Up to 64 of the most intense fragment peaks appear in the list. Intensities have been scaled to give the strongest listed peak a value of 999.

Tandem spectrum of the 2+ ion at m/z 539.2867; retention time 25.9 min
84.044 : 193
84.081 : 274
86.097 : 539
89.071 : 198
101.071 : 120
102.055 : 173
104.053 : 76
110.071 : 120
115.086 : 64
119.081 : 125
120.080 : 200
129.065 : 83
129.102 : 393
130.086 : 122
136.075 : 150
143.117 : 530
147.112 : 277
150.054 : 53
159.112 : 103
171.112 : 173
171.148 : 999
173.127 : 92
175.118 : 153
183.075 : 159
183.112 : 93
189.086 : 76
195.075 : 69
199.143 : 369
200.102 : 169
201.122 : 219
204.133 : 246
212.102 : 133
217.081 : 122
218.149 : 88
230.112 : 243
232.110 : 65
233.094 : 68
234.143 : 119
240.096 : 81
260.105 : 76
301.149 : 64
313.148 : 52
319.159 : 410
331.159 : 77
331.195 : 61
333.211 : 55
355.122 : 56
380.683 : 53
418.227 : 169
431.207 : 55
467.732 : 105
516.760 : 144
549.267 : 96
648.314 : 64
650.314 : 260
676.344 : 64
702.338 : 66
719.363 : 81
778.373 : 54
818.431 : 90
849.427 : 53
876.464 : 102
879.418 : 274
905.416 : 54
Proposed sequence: VVTQTMVN(+0.98)GK [99%]
Elemental formula: C45H80N12O16S
Monoisotopic mass: 1076.5536 Da
Mass error: +4.9 ppm
Share of listed intensity explained: 46%
Cleavages seen: 8 of 9
Organism: Sparus aurata
Residues whose order the peaks leave open: none
Ions assigned: y1 (147.112) | y2 (204.133) | y3 (319.159) | y4 (418.227) | y5 (549.267) | y6 (650.314) | y7 (778.373) | y8 (879.418) | b2 (199.143) | y1-H2O (129.102) | y1-NH3 (130.086) | y3-H2O (301.149) | y7-H2O++ (380.683) | y8-H2O++ (431.207) | a2 (171.148) | internal TQT-H2O (313.148) | internal TQT (331.159) | imm. Q-NH3 (84.044) | imm. K-NH3 (84.081) | imm. Q (101.071) | imm. M (104.053)

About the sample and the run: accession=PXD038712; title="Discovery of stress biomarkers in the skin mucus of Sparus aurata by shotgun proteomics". The sample material stems from Sparus aurata. Peptides were generated by digestion with trypsin. Data acquired on Q Exactive.